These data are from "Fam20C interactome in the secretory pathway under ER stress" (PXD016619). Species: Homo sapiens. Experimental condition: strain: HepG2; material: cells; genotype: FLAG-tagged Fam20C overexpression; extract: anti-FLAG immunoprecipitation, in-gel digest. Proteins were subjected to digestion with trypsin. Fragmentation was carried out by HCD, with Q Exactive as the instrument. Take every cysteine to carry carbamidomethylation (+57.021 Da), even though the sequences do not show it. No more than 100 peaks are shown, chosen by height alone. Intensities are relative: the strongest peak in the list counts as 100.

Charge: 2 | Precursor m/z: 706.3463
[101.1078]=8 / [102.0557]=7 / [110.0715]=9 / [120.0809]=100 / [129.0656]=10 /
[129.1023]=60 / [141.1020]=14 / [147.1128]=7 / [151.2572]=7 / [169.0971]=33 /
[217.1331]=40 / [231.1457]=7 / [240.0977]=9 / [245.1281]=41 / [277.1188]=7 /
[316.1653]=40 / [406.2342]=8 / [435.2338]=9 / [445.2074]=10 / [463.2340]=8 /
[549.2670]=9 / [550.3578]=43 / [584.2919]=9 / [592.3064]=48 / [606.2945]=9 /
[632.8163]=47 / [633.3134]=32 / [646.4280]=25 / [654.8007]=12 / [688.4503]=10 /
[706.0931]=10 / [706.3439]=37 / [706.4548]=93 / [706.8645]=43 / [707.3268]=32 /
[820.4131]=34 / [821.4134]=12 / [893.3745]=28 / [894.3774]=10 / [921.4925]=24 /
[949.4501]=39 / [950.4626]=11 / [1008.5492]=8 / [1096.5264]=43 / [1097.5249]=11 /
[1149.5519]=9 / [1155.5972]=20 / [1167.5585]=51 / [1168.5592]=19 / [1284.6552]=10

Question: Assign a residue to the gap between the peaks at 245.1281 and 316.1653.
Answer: Gap 71.0372: alanine (A), residue mass 71.0371.

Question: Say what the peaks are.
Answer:
592.3064 → y5
820.4131 → y7 +LD
949.4501 → y8 +E
1096.5264 → y9 +F
1167.5585 → y10 +A
584.2919 → y10^2
632.8163 → y11^2 +P
245.1281 → b2 +FP
316.1653 → b3 +A
463.2340 → b4 +F
1149.5519 → y10-H2O
217.1331 → a2
706.3439 → precursor^2
141.1020 → internal PA-CO
169.0971 → internal PA
277.1188 → internal FE
445.2074 → internal PAFE
101.1078 → imm K
102.0557 → imm E
120.0809 → imm F
633.3134 → y11^2 iso1
821.4134 → y7 iso1
1097.5249 → y9 iso1
1168.5592 → y10 iso1

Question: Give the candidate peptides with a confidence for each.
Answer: FPAFELDSSKRD
Posterior probability: 0.99
Alternative assignments: nothing close